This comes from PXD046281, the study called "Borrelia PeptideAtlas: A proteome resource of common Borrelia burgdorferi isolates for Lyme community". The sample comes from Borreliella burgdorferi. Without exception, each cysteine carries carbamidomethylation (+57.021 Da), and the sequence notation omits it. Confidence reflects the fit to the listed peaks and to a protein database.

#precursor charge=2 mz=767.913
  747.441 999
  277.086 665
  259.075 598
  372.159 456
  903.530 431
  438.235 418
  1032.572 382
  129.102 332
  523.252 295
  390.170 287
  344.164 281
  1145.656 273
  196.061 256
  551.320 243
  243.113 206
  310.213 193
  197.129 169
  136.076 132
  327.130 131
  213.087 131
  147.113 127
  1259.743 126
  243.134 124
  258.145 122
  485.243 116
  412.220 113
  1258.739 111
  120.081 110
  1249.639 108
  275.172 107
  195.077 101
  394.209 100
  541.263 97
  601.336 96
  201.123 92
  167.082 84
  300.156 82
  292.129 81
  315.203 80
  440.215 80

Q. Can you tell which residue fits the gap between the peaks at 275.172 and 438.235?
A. Taking the difference yields 163.063, in agreement with tyrosine (Y), residue mass 163.063.

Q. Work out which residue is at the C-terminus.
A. Residue: lysine (K).

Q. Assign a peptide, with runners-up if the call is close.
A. EM(ox)ILEGVPVIYQK - confident

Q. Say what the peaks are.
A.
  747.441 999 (y6)
  277.086 665 (b2)
  259.075 598 (b2-H2O)
  372.159 456 (b3-H2O)
  903.530 431 (y8)
  438.235 418 (y3)
  1032.572 382 (y9)
  129.102 332 (y1-H2O)
  523.252 295 (?)
  390.170 287 (b3)
  344.164 281 (?)
  1145.656 273 (y10)
  196.061 256 (?)
  551.320 243 (y4)
  243.113 206 (?)
  310.213 193 (internal PVI)
  197.129 169 (internal VP)
  136.076 132 (Y immonium)
  327.130 131 (?)
  213.087 131 (b2-CH4SO)
  147.113 127 (y1)
  1259.743 126 (y11 isotope)
  243.134 124 (internal LE)
  258.145 122 (y2-NH3)
  485.243 116 (b4-H2O)
  412.220 113 (?)
  1258.739 111 (y11)
  120.081 110 (?)
  1249.639 108 (?)
  275.172 107 (y2)
  195.077 101 (?)
  394.209 100 (?)
  541.263 97 (?)
  601.336 96 (internal PVIYQ)
  201.123 92 (?)
  167.082 84 (?)
  300.156 82 (internal LEG)
  292.129 81 (internal YQ)
  315.203 80 (?)
  440.215 80 (?)